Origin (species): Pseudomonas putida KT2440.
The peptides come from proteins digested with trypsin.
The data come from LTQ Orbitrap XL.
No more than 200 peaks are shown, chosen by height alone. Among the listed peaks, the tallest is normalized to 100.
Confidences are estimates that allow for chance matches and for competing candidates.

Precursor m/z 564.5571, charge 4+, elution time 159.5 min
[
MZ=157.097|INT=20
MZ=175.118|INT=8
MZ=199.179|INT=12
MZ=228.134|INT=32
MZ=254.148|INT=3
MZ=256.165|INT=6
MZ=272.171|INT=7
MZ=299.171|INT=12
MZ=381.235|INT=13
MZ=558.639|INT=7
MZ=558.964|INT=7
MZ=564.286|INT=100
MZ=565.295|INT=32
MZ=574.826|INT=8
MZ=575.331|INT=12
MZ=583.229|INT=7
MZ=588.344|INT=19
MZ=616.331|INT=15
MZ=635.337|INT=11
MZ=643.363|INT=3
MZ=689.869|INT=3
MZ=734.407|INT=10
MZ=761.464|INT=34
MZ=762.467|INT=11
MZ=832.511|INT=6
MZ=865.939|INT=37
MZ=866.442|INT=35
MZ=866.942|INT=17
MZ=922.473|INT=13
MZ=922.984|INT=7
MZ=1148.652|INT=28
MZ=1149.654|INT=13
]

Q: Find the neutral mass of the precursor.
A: That works out to 2254.199 Da: (m/z − 1.00728) × 4.

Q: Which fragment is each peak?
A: 175.118 y1 +R | 588.344 y5 | 1148.652 y10 | 574.826 y10^2 | 643.363 y11^2 +H | 865.939 y15^2 | 922.473 y16^2 +I | 157.097 b2 +GV | 228.134 b3 +A | 299.171 b4 +A | 256.165 int AAI | 866.442 y15^2+i | 866.942 y15^2+2i | 1149.654 y10+i

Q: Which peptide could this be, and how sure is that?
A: {"GVAAIIGC(cam)DIHPLHNVSVLNR": "85%"}